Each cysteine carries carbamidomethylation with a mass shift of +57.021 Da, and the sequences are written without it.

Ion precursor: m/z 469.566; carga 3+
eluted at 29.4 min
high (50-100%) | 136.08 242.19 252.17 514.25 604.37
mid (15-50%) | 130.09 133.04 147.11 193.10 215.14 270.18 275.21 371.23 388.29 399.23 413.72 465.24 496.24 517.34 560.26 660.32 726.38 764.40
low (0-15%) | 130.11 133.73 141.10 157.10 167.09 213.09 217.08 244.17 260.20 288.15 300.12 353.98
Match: [+27.9949]-KLEDECSELKK
P(correct): 90%
Runners-up: -
Modifications: formylation on the N-terminus; Formula: C58H99N15O23S; Monoisotopic mass: 1405.6759 Da; Explained intensity: 61%; Bond coverage: 10 of 10
Fragment annotation: 130.09: y1-NH3 | 133.04: Imm-C(cam) | 147.11: y1 | 157.10: b1 | 217.08: int(SE) | 242.19: a2 | 252.17: b2-H2O | 270.18: b2 | 275.21: y2 | 371.23: a3 | 388.29: y3 | 399.23: b3 | 496.24: b4-H2O | 514.25: b4 | 517.34: y4 | 560.26: y9-H2O++ | 604.37: y5 | 764.40: y6

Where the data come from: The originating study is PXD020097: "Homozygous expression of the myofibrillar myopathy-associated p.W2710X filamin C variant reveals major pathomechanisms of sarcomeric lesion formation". The origin of the sample is Mus musculus. Sample conditions: material: soleus muscle fiber sarcoplasm, laser-microdissected; extract: tryptic digest. The protease here was trypsin. MS/MS acquired on Q Exactive.